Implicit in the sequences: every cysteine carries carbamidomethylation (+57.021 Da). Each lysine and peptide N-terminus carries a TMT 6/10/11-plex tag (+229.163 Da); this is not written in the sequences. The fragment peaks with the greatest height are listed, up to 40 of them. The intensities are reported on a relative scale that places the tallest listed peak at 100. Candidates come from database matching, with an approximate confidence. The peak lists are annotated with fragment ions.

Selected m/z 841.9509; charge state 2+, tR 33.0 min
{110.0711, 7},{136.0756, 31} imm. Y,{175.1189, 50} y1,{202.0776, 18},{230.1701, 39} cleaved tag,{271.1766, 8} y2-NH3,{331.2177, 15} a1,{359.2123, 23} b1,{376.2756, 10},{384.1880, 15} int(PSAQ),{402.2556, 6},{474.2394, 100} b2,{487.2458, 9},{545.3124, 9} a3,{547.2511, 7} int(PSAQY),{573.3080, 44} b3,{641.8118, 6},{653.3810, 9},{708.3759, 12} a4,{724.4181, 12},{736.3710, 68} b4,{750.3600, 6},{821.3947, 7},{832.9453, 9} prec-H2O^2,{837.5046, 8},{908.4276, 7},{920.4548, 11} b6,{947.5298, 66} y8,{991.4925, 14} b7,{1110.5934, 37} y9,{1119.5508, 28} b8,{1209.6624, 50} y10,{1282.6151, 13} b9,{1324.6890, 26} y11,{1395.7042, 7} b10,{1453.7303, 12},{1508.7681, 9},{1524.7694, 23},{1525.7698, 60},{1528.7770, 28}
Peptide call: EDVYPSAQYLIR
Posterior probability: 99%
Modifications: only the fixed ones; Molecular formula: C74[13C]4H120N17[15N]O23; Monoisotopic mass: 1681.8878 Da; Share of listed intensity explained: 74%; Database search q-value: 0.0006; Precursor neutral mass: 1681.887 Da; Order taken from the database: P5-S6
Further peaks fit a co-eluting peptide: DNYQASYTCDQIIANYK [z=3] - y1 376.28, y3 653.38, y4 724.42, b4 750.36, b5 821.39, y5 837.50, b6 908.43

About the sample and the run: Organism(s): Chryseobacterium sp. P567. The sample: strain: WX1; material: cells; time: 24 h; medium: doxycycline degradation medium. The protease here was trypsin. Measured on Orbitrap Exploris 480 (HCD).